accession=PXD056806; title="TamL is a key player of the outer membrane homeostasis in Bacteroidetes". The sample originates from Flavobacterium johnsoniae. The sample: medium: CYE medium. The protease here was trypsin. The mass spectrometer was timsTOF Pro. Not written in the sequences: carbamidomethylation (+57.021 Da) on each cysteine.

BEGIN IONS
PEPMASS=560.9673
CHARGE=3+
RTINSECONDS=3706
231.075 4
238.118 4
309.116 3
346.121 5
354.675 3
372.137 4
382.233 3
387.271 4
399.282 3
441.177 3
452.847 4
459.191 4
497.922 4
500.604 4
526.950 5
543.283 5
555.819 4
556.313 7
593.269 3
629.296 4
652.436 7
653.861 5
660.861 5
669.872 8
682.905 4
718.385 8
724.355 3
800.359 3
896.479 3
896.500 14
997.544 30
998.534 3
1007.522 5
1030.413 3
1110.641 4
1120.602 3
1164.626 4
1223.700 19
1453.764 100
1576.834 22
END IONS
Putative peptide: NLDDLLTDEHKLVR
Confidence: 99%
Other possibilities: n/a
PTMs: none | Monoisotopic mass: 1679.8842 Da | Explained intensity: 62% | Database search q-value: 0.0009 | Observed mass: 1679.880 Da | Cleavage: one end was not made by the enzyme | Residues whose order the peaks leave open: N1-L2, D8-E9, H10-K11, L12-R14
Fragment annotation: 1453.764 -> y12, 997.544 -> y8, 1223.700 -> y10, 896.500 -> y7, 669.872 -> y11 2+, 718.385 -> y12-H2O 2+, 652.436 -> y5, 660.861 -> y11-H2O 2+, 1110.641 -> y9, 555.819 -> y9 2+, 387.271 -> y3, 382.233 -> y6-H2O 2+